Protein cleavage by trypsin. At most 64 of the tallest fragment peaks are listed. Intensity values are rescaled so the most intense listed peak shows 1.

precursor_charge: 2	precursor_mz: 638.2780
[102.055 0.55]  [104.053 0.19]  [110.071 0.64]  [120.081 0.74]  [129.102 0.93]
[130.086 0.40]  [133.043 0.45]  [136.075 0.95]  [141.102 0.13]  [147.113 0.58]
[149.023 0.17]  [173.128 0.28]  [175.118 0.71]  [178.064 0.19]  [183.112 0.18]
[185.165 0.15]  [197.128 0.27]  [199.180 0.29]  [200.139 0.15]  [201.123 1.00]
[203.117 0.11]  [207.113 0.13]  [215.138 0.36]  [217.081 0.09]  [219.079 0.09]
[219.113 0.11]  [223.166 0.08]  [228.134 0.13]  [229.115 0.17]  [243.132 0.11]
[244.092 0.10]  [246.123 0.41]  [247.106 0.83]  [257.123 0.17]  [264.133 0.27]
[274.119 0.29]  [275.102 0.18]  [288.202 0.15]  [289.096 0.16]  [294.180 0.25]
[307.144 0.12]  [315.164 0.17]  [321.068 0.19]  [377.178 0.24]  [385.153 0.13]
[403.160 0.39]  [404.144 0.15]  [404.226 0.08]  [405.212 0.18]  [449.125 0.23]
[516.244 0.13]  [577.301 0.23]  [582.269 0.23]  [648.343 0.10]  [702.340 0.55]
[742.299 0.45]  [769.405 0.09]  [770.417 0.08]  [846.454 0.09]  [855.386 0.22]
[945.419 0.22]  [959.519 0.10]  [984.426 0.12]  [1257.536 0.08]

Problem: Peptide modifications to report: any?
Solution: Yes, it has carbamidomethylation on C5 and carbamidomethylation on C6.

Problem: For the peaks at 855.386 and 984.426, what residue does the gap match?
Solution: A difference of 129.040 is observed; it matches glutamate (E), residue mass 129.043.

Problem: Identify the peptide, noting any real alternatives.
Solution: QYEIC[Carbamidomethyl]C[Carbamidomethyl]QFK 99%

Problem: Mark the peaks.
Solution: 102.055: Imm-E, 120.081: Imm-F, 129.102: y1-H2O, 130.086: y1-NH3, 133.043: Imm-C(cam), 136.075: Imm-Y, 147.113: y1, 264.133: a2, 274.119: b2-H2O, 275.102: b2-NH3, 294.180: y2, 403.160: b3-H2O, 404.144: b3-NH3, 404.226: y3-H2O, 405.212: y3-NH3, 449.125: internal C[Carbamidomethyl]C[Carbamidomethyl]Q, 516.244: b4-H2O, 582.269: y4, 742.299: y5, 855.386: y6, 984.426: y7

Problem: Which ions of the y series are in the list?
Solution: y1, y2, y4, y5, y6 and y7.

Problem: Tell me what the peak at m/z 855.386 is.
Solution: m/z 855.386 is y6: the last 6 residues (ICCQFK), charge 1+.

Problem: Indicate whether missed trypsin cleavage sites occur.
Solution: None present.